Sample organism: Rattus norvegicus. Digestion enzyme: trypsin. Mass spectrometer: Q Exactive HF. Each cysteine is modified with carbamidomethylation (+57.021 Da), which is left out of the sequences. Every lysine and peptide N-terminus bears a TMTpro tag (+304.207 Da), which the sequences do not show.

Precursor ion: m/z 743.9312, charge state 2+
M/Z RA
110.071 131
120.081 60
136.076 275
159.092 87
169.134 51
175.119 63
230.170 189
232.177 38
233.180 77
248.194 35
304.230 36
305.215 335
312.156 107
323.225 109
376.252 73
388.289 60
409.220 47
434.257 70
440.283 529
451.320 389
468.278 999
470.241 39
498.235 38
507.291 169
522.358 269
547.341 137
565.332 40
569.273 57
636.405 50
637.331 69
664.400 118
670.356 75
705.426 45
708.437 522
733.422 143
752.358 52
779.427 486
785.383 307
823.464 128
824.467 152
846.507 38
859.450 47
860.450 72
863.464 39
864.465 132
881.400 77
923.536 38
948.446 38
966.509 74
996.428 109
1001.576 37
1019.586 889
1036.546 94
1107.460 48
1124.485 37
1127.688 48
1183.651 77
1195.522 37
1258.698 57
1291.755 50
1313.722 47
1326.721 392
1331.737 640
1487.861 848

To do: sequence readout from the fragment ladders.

For the precursor at m/z 743.9312 in charge state 2+, the neutral mass is 1485.848 Da.

Stepping through the y ions from the C-terminus, beginning from water plus a proton (19.018):
y1 451.320: +432.302 = K(+304.21)
y2 522.358: +71.038 = A
y3 708.437: +186.079 = W
y4 823.464: +115.027 = D
y6 1019.586: +196.122 = a gap that may be P + V (this step gives no order)
What is left from the last y ion to MH+: 467.27 = Y with the terminal +304.21

b series (read from the N-terminus; start 1.007, a proton):
b1 468.278: +467.271 = Y with the terminal +304.21
b2 565.332: +97.054 = P
b3 664.400: +99.068 = V
b4 779.427: +115.027 = D
b6 1036.546: +257.119 = a gap that may be A + W, or E + Q (this step gives no order)
Mass difference, last b ion to MH+ minus H2O: 432.30 = K(+304.21)

This spectrum was matched to YPVDWAK, which has a computed mass of 1485.848 Da.

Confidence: confident
Explained peaks: 451.32 y1, 522.36 y2, 708.44 y3, 823.46 y4, 1019.59 y6, 468.28 b1, 565.33 b2, 664.40 b3, 779.43 b4, 1036.55 b6, 1001.58 y6-H2O, 440.28 a1, 636.41 a3, 312.16 internal-PVD, 498.24 internal-PVDW, 569.27 internal-PVDWA, 136.08 immonium Y, 159.09 immonium W, 305.22 intact tag